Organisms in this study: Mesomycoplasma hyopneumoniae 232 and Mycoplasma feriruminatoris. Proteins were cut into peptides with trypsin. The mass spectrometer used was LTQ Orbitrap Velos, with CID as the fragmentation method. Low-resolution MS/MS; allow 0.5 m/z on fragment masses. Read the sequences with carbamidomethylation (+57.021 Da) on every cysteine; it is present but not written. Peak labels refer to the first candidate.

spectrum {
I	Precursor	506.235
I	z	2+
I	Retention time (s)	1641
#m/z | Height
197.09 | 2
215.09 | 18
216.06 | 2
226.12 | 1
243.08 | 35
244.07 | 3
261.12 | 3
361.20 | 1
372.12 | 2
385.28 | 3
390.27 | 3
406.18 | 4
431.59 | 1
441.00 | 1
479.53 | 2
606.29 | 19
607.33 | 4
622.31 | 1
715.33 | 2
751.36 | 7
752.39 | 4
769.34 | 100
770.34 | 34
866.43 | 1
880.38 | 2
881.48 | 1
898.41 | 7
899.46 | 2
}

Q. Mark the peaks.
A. a_2 at 215.09; b_2 at 243.08; y_2 at 261.12; y_6++ at 385.28; y_3 at 390.27; b_3 at 406.18; y_5 at 606.29; y_5 isotope at 607.33; b_5 at 622.31; y_6 at 769.34; y_6 isotope at 770.34; y_7-H2O at 880.38; y_7-H2O isotope at 881.48; y_7 at 898.41; y_7 isotope at 899.46

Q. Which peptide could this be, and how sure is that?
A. LEYTDENK
Conf.: very strong, 99%

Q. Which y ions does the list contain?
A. y2, y3, y5, y6 and y7.

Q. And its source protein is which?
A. Protein p97 cilium adhesin (P97, Q601L9, Mesomycoplasma hyopneumoniae), residues 913 to 920.

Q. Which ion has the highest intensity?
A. The signal at m/z 769.34 corresponds to y_6, namely the last 6 residues (YTDENK), charge 1+.